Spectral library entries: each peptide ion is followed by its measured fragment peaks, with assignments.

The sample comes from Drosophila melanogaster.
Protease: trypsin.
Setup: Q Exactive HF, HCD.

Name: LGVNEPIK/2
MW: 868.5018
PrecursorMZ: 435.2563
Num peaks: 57
63.809 3
70.066 6 immonium P
72.081 24 immonium V
72.671 2
74.061 4
84.045 4 immonium E-H2O
84.081 6 immonium K-NH3
86.091 3
86.097 100 immonium L/I
86.102 2
96.313 2
98.985 20
102.092 3
110.072 3
120.081 5
123.911 2
129.102 8 y1-H2O
130.087 6 y1-NH3
136.076 3
142.006 2
143.118 6 a2
147.113 12 y1
157.097 2 int. GV
159.091 4
164.699 2
171.113 11 b2
175.119 4
183.150 4 int. PI-CO
199.180 5
202.106 5
207.113 3
208.954 3
210.951 9
211.144 2 int. PI
212.948 4
218.347 4
221.761 2
227.172 2
244.093 2 int. NE
244.168 2
246.133 5
278.327 2
303.460 3
303.501 5
334.730 2
341.218 7
357.250 21 y3
418.239 2
440.979 2
468.281 3 y4-H2O
471.303 2
486.291 3 y4
542.353 2
585.386 2
600.336 13 y5
699.405 6 y6
756.427 24 y7
P(correct): 0.90

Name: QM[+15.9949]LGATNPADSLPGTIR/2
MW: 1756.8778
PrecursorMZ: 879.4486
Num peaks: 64
129.101 1
136.076 3
138.502 1
142.026 2
164.716 2
167.082 1
171.113 2 int. LG
175.119 6 y1
195.075 2
210.732 1
212.103 2 b2-CH4SO
230.114 2 int. GAT
259.075 9 b2-NH3
269.124 2
284.125 3 int. PAD
288.202 3 y2
303.483 15
325.186 4 b3-CH4SO
326.146 3
343.199 2 int. LGAT
344.164 5
346.143 3
372.157 13 b3-NH3
389.251 2 y3
398.169 3 int. NPAD
429.181 51 b4-NH3
429.246 3 y4-NH3
446.271 4 y4
457.242 2
472.223 5
500.217 25 b5-NH3
506.194 2
510.267 1
513.785 4 y10(2+)
525.322 1 y5-H2O
526.304 3 y5-NH3
537.271 2
543.326 76 y5
556.785 2
583.256 16
601.266 12 b6-NH3
623.320 2
633.304 2
652.281 3
656.414 8 y6
669.309 2
697.299 12
698.288 3
715.319 3
743.443 20 y7
858.473 14 y8
866.374 3
929.503 6 y9
994.509 2
1008.542 5 y10-H2O
1026.560 100 y10
1123.593 2
1140.603 31 y11
1224.605 3
1241.648 24 y12
1312.687 3 y13
1324.543 2
1369.688 3
1370.727 2
P(correct): 0.99

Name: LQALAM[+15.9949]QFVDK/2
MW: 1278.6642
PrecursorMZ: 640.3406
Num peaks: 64
96.327 5
110.072 10
120.081 13 immonium F
129.103 21 y1-H2O
130.087 6 y1-NH3
131.119 60
136.077 8
147.113 22 y1
157.135 7 int. AL-CO
185.129 6 int. AL
185.166 62
187.145 6
197.130 9
200.104 5 int. QA
208.098 10
213.161 43
214.159 8 a2
225.124 32 b2-NH3
242.150 100 b2
244.132 6 y2-H2O
262.141 26 y2
268.166 6
296.161 10 b3-NH3
298.177 5
303.459 11
303.503 15
313.188 58 b3
326.241 5
361.210 12 y3
384.225 6 int. QALA
446.228 10
508.277 18 y4
531.261 7
543.294 5
574.795 13 y10-H2O(2+)
614.334 7
619.313 10 y5-NH3
622.823 7
636.334 17 y5
642.349 12
678.332 8
688.339 8
719.374 13 y6-CH4SO
743.397 6
783.374 27 y6
789.368 5
790.413 31 y7-CH4SO
804.411 6
828.435 6
844.446 9
845.453 10
854.411 51 y7
881.882 6
892.429 6
903.500 22 y8-CH4SO
904.488 5
957.526 18
967.495 37 y8
974.535 74 y9-CH4SO
1003.508 8
1038.534 96 y9
1066.503 8
1085.567 5
1149.559 10 y10-NH3
P(correct): 0.99

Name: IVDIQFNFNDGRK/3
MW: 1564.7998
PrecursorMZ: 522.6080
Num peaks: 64
117.103 6
120.081 35 immonium F
129.103 12 y1-H2O
130.087 9 y1-NH3
136.076 18
147.113 14 y1
175.120 7
183.114 6
185.165 100 a2
185.183 6
187.145 9
199.181 19
201.124 71 int. DI-CO
211.108 7
213.160 24 b2
217.375 11
227.176 6
228.135 11
229.119 21 int. DI
230.126 6
232.141 6
242.150 13 int. IQ
248.140 7 int. QF-CO
262.117 6 int. FN
270.145 5
276.133 6 int. QF
303.480 16
328.186 16 b3
357.177 23 int. DIQ
360.236 28 y3
373.151 7
379.712 8
409.233 5
475.261 10 y4
499.250 6 y8(2+)
554.272 15 y9-H2O(2+)
554.767 26 y9-NH3(2+)
563.277 11 y9(2+)
572.283 6 y5-NH3
589.306 27 y5
590.322 10
616.375 5
619.820 9 y10(2+)
674.353 7
677.339 21 y11(2+)
677.832 16
719.355 5 y6-NH3
722.329 6
726.868 9 y12(2+)
733.421 7
736.374 27 y6
758.419 15
817.461 43
819.450 7
830.477 9
833.396 13 y7-NH3
850.419 53 y7
869.393 10
932.483 5
979.469 6 y8-H2O
980.454 20 y8-NH3
997.489 85 y8
1108.524 18 y9-NH3
1125.548 29 y9
P(correct): 0.99